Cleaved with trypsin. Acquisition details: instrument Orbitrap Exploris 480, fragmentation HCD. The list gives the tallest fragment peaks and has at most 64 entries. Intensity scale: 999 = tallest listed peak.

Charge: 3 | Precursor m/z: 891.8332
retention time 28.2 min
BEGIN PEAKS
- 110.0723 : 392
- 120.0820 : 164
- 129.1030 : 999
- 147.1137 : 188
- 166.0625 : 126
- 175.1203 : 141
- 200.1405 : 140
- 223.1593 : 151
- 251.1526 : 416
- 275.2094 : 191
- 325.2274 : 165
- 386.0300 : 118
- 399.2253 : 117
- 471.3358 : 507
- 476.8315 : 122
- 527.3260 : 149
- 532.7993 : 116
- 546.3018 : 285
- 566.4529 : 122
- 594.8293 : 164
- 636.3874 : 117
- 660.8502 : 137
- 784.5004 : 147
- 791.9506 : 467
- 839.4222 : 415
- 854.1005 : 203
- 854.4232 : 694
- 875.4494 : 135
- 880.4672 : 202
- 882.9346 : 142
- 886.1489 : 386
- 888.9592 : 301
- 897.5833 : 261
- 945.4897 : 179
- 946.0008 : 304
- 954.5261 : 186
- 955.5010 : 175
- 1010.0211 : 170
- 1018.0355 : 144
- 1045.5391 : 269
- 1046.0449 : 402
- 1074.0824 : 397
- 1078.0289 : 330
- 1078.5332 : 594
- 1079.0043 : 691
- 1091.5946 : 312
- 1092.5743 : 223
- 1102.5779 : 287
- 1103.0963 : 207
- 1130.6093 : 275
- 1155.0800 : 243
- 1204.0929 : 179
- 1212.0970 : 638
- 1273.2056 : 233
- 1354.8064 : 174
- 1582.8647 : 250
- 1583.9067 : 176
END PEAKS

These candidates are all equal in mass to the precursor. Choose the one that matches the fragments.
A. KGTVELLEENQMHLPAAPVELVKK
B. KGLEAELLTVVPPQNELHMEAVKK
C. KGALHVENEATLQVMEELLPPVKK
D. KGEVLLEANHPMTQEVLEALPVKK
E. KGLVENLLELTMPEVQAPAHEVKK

D (KGEVLLEANHPMTQEVLEALPVKK). Compare the matched b and y ions: 3 for A, 4 for B, 4 for C, 20 for D and 5 for E.

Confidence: 0.99
Peak identities:
imm H: 110.07
y1-H2O: 129.10
y1: 147.11
y2: 275.21
PVK internal: 325.23
GEVL internal: 399.23
y4: 471.34
b5: 527.33
b10^2: 546.30
b11^2: 594.83
y7: 784.50
y14^2: 791.95
b15^2: 839.42
precursor-NH3^3: 886.15
b16^2: 888.96
y8: 897.58
b17^2: 945.49
b9: 954.53
b18^2: 1010.02
b19^2: 1045.54
b19^2 isotope: 1046.04
y19^2: 1074.08
b10: 1091.59
y20^2: 1130.61
y23^2: 1273.21
y12: 1354.81